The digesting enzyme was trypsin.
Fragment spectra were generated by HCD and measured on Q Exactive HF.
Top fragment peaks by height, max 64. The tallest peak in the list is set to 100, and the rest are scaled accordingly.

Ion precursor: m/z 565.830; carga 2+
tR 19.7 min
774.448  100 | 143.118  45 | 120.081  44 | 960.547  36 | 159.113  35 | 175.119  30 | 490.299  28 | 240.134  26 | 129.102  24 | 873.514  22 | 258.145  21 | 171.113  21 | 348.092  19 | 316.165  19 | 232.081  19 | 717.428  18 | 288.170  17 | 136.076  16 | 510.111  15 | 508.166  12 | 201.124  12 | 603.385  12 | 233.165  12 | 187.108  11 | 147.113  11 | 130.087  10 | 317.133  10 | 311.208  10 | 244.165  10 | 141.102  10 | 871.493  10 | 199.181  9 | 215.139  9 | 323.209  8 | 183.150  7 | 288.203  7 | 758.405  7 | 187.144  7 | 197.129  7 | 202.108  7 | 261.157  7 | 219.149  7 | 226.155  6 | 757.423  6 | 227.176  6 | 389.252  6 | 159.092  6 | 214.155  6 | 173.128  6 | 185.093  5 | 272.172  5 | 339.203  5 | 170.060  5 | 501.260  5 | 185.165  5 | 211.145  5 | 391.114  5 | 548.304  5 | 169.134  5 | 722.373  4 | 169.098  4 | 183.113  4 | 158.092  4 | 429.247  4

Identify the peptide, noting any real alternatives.
1. GLSVGNITTLR	almost certain, 99%

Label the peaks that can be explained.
{"143.118": "a2", "158.092": "y1-NH3", "159.113": "internal SV-CO", "169.098": "internal SV-H2O", "171.113": "b2", "173.128": "internal LS-CO", "175.119": "y1", "183.113": "internal LS-H2O", "187.108": "internal SV", "187.144": "internal IT-CO", "197.129": "internal IT-H2O", "201.124": "internal LS", "215.139": "internal IT", "240.134": "b3-H2O", "258.145": "b3", "288.203": "y2", "339.203": "b4-H2O", "389.252": "y3", "490.299": "y4", "603.385": "y5", "717.428": "y6", "757.423": "y7-NH3", "774.448": "y7", "873.514": "y8", "960.547": "y9"}

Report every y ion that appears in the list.
y1, y2, y3, y4, y5, y6, y7, y8 and y9.